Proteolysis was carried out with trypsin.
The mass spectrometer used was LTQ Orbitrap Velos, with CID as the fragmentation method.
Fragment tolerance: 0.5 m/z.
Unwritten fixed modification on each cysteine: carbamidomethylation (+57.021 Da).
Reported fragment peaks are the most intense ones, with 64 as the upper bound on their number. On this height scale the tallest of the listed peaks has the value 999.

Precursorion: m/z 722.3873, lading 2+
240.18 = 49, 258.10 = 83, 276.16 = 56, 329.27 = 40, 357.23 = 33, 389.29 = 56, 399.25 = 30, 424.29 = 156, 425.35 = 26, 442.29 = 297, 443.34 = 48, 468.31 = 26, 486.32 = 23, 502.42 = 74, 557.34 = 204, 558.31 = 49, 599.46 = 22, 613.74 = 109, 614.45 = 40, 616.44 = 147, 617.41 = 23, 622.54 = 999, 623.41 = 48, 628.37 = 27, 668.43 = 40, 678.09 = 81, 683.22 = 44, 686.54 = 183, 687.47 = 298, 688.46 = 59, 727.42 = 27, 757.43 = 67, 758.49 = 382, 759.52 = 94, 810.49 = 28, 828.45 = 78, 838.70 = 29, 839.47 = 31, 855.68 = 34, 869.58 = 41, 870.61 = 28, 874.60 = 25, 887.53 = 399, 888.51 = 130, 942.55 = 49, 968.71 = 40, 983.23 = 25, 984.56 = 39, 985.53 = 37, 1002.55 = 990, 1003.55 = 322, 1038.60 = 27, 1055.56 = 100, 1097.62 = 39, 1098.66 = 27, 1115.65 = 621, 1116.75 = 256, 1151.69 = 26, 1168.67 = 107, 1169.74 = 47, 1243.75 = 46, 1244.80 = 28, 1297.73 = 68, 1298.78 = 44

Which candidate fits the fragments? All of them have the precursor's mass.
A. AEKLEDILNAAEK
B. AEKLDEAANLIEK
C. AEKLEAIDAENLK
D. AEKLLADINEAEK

Answer: B (AEKLDEAANLIEK).

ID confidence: 99%
Fragment ions: y2-H2O+ 258.10, y2+ 276.16, b3+ 329.27, y3+ 389.29, b4-H2O+ 424.29, b4+ 442.29, b4+ 13C 443.34, y4+ 502.42, b5+ 557.34, y5-NH3+ 599.46, y5+ 616.44, y5+ 13C 617.41, y11++ 622.54, b6-H2O+ 668.43, y12-H2O++ 678.09, y6+ 687.47, y6+ 13C 688.46, b7+ 757.43, y7+ 758.49, y7+ 13C 759.52, b8-H2O+ 810.49, b8+ 828.45, y8-H2O+ 869.58, y8-H2O+ 13C 870.61, y8+ 887.53, y8+ 13C 888.51, b9+ 942.55, y9-H2O+ 984.56, y9+ 1002.55, y9+ 13C 1003.55, b10-NH3+ 1038.60, b10+ 1055.56, y10-H2O+ 1097.62, y10+ 1115.65, y10+ 13C 1116.75, b11-NH3+ 1151.69, b11+ 1168.67, b11+ 13C 1169.74, y11+ 1243.75, y11+ 13C 1244.80, b12+ 1297.73, b12+ 13C 1298.78